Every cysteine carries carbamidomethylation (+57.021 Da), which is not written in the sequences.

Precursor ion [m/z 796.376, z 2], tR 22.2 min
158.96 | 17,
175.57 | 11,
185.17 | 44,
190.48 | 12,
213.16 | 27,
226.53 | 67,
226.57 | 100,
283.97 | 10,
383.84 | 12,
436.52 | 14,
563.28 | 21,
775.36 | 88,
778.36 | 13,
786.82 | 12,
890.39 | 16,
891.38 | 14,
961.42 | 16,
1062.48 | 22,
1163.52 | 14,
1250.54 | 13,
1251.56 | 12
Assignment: LVESTTADPDTAESR - 0.99
Theoretical neutral mass: 1590.7373 Da; Explained intensity: 47%; From protein: Nucleoporin Nup133/Nup155-like C-terminal domain-containing protein (FOMPIDRAFT_1061291, S8E019); Position in protein: 742-756; Neutral mass: 1590.737 Da
Peaks accounted for: {"185.17": "a(2)", "213.16": "b(2)", "563.28": "y(5)", "775.36": "y(7)", "890.39": "y(8)", "961.42": "y(9)", "1062.48": "y(10)", "1163.52": "y(11)", "1250.54": "y(12)"}

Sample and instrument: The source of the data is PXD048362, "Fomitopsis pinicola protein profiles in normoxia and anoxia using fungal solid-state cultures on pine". Organism of origin: Fomitopsis pinicola. The digest was prepared with trypsin. The data come from Orbitrap Exploris 480.